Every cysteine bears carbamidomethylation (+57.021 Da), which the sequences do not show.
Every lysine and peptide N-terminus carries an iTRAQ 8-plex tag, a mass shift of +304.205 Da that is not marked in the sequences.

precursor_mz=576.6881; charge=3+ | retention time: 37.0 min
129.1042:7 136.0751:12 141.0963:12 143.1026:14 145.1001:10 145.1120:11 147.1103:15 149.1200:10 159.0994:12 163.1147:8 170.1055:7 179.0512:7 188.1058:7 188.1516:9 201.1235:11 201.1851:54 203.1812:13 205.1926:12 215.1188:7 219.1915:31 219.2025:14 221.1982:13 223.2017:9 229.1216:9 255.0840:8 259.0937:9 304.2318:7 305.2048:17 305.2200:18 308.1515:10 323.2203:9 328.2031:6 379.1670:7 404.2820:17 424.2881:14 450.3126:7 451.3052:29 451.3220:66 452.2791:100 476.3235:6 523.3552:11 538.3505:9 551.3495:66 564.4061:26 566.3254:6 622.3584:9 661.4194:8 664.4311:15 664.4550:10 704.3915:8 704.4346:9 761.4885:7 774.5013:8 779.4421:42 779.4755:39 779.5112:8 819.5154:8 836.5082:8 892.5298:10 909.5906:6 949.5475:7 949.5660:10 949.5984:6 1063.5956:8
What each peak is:
424.2881 a1
451.3220 y1
452.2791 b1
523.3552 a2
551.3495 b2
564.4061 y2
664.4311 b3
761.4885 y4-H2O
779.4755 b4
836.5082 y5
892.5298 b5
949.5660 b6
949.5984 y6
1063.5956 b7
Proposed sequence: FVIDIGNTLK
Certainty: 0.99
Alternatives: none found
Molecular formula: C66[13C]14H134N18[15N]2O21
Monoisotopic mass: 1727.0443 Da
Precursor mass error: -1.0 ppm
Intensity explained: 39%
Cleavages seen: 9 of 9
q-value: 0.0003
Residues whose order the peaks leave open: none

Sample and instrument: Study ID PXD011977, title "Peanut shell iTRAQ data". The material is from Arachis hypogaea. Sample details: run type: fraction series; material: shell; extract: high-pH reversed-phase peptide fraction; itraq channels: mixed treatment conditions. Protein cleavage by trypsin. Acquired on TripleTOF 5600.